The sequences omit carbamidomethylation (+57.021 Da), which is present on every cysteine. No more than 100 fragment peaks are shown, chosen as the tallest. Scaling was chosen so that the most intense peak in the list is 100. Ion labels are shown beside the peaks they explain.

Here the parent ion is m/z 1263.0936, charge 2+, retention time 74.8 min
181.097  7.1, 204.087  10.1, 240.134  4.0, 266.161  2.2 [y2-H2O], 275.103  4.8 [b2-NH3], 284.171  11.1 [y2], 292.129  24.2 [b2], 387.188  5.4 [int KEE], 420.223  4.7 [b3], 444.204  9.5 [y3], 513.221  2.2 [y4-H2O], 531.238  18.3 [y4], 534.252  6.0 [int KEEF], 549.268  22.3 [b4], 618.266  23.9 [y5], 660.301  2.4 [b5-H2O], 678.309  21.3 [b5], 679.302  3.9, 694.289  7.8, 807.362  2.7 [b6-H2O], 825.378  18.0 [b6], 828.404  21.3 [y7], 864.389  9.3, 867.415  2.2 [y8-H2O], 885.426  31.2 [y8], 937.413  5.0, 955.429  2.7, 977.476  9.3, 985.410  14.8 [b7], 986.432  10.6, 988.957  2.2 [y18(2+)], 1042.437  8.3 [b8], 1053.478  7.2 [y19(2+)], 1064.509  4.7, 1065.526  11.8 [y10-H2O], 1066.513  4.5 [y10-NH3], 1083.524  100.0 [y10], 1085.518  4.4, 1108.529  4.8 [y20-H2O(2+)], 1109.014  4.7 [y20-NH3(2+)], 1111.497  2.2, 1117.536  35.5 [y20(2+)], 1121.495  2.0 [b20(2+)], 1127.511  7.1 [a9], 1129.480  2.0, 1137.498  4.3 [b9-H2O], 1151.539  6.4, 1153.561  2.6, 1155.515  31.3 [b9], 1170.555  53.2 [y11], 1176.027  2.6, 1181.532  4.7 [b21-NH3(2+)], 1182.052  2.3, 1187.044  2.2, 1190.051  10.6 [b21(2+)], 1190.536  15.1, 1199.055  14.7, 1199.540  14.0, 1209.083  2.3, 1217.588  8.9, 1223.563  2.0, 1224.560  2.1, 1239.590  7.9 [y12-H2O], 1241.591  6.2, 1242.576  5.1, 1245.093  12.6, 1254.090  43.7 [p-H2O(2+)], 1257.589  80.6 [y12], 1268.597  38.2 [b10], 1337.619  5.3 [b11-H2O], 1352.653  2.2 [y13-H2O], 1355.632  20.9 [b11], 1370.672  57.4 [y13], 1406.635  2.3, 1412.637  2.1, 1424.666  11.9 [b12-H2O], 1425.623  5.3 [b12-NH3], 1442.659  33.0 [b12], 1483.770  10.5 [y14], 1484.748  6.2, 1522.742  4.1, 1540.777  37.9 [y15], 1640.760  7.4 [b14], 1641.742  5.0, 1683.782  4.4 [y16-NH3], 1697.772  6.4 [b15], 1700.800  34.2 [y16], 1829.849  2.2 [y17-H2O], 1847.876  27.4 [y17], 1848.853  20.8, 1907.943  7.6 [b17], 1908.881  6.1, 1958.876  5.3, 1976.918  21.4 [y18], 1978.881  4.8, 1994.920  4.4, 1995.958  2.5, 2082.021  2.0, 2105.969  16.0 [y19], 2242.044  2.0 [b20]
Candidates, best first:
#1 YQKEEFCGLLSSPTGPLSSCHK	secure
Modified residues: only the fixed ones
Formula: C109H169N29O36S2
Calculated monoisotopic mass: 2524.1726 Da
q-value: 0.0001
Source protein: IgGFc-binding protein (FCGBP, Q9Y6R7)
Organism: Homo sapiens
Measured neutral mass: 2524.173 Da
Order not shown by the fragments: Y1-Q2, P13-T14, P16-L17

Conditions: For digestion, trypsin was used.